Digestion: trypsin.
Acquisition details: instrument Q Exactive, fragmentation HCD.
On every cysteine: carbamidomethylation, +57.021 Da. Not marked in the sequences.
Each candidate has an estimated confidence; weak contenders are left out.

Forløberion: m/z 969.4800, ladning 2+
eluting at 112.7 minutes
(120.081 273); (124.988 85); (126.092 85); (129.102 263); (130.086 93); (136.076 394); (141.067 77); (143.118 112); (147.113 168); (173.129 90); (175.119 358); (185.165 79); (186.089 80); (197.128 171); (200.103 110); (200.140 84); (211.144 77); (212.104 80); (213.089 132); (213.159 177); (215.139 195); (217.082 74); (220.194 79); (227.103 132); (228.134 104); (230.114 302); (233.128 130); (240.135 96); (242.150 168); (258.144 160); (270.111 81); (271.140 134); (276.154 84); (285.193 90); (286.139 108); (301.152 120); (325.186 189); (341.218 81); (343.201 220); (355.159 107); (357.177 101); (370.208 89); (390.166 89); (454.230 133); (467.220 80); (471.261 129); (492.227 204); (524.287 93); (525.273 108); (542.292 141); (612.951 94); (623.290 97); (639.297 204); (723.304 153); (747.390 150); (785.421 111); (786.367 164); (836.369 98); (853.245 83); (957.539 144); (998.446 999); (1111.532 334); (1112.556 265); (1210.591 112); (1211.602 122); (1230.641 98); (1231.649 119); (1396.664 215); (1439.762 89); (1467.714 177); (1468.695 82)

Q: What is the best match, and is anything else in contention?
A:
  AGITQAADVLPDFFTDEK - 99%

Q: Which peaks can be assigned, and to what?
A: 147.113 (y1), 276.154 (y2), 492.227 (y4), 639.297 (y5), 786.367 (y6), 998.446 (y8), 1111.532 (y9), 1210.591 (y10), 1396.664 (y12), 1467.714 (y13), 242.150 (b3), 343.201 (b4), 471.261 (b5), 542.292 (b6), 129.102 (y1-18), 130.086 (y1-17), 258.144 (y2-18), 325.186 (b4-18), 454.230 (b5-17), 524.287 (b6-18), 525.273 (b6-17), 185.165 (internal VL-28), 197.128 (internal IT-18), 200.103 (internal QA), 211.144 (internal LP), 212.104 (internal TQ-18), 213.089 (internal PD), 213.159 (internal VL), 215.139 (internal IT), 217.082 (internal TD), 230.114 (internal TQ), 271.140 (internal QAA), 286.139 (internal ADV), 301.152 (internal TQA), 357.177 (internal AADV), 723.304 (internal PDFFTD), 120.081 (F immonium), 1211.602 (y10 13C)

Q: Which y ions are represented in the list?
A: y1, y2, y4, y5, y6, y8, y9, y10, y12 and y13.

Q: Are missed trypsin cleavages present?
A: No.